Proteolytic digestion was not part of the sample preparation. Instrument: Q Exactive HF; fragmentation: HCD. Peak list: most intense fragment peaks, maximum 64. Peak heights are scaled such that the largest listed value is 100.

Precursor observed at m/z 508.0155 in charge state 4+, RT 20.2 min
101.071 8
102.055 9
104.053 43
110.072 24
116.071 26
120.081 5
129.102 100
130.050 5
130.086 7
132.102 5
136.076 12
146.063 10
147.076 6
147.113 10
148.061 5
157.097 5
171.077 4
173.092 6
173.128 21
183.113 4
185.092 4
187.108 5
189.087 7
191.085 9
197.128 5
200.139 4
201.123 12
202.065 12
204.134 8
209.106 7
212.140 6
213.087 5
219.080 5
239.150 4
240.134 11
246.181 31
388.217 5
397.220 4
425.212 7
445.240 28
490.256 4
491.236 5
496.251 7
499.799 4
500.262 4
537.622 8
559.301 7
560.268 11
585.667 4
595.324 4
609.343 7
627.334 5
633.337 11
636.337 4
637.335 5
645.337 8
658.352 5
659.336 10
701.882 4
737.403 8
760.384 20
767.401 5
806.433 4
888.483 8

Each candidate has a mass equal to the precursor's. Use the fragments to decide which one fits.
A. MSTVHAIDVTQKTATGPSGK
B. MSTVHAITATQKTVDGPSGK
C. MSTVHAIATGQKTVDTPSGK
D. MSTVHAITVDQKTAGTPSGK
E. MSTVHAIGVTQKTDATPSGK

B, namely MSTVHAITATQKTVDGPSGK.

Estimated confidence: 99%
Peaks accounted for: 147.11 y1, 204.13 y2, 388.22 y4, 445.24 y5, 560.27 y6, 659.34 y7, 760.38 y8, 888.48 y9, 559.30 y11^2+, 645.34 y13^2+, 701.88 y14^2+, 737.40 y15^2+, 537.62 y16^3+, 633.34 y19^3+, 219.08 b2, 129.10 y1-H2O, 130.09 y1-NH3, 187.11 y2-NH3, 500.26 y10-NH3^2+, 636.34 y13-H2O^2+, 191.09 a2, 425.21 int STVH, 101.07 imm Q, 104.05 imm M, 110.07 imm H